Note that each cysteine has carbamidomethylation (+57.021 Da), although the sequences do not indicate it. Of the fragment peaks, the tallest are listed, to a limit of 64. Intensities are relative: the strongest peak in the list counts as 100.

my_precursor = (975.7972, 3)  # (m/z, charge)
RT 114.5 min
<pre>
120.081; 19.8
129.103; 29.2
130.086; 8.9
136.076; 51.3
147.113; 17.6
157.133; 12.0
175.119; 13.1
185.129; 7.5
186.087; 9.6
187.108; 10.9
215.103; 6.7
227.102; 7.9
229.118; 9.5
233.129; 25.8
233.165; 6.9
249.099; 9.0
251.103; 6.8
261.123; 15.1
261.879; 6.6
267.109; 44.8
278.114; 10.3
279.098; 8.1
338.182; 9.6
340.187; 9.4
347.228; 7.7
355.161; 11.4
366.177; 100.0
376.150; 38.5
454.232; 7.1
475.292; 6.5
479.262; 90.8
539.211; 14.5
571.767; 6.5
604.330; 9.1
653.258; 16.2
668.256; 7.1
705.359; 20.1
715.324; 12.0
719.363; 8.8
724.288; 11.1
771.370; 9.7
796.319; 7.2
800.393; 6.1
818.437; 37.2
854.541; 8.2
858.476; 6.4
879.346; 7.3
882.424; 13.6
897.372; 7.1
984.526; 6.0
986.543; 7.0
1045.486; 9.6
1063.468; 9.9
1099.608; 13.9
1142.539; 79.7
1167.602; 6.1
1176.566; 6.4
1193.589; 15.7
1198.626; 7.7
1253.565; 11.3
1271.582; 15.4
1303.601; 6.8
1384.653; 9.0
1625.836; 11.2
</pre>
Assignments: y1 147.113, y3 347.228, y4 475.292, y5 604.330, y6 719.363, y7 882.424, y8 1045.486, y9 1142.539, y9++ 571.767, y10 1271.582, y11 1384.653, b2 267.109, b3 366.177, b4 479.262, b6 705.359, b7 818.437, b10 1193.589, b13++ 771.370, y1-H2O 129.103, y1-NH3 130.086, y10-H2O 1253.565, b2-H2O 249.099, a3 338.182, internal-AL-CO 157.133, internal-AL 185.129, internal-NA 186.087, internal-PE 227.102, internal-PY-CO 233.129, internal-YD-CO 251.103, internal-PY 261.123, internal-YN 278.114, internal-YD 279.098, internal-LPE 340.187, internal-PYD 376.150, internal-PYDY 539.211, internal-PYDYN 653.258, internal-PYYDE 668.256, internal-PYYDEQ 796.319, imm. Y 136.076
Assignment: (+42.01)-SHVLPELPYDYNALEPYYDEQTVK - secure
Modifications: acetylation on the N-terminus
Elemental formula: C135H193N29O44
Backbone bonds with an ion: 16 of 23

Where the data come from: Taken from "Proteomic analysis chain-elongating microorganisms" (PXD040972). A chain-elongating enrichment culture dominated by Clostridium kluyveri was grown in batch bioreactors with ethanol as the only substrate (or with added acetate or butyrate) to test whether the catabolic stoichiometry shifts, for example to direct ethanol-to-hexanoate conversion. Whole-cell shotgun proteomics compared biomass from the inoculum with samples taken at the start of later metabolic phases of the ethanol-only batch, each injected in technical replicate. Sample conditions: organism: Clostridium kluyveri-dominated enrichment culture; material: cell pellet; medium: mineral medium. Protease for the digest: trypsin. The mass spectrometer used was Q Exactive, with HCD as the fragmentation method.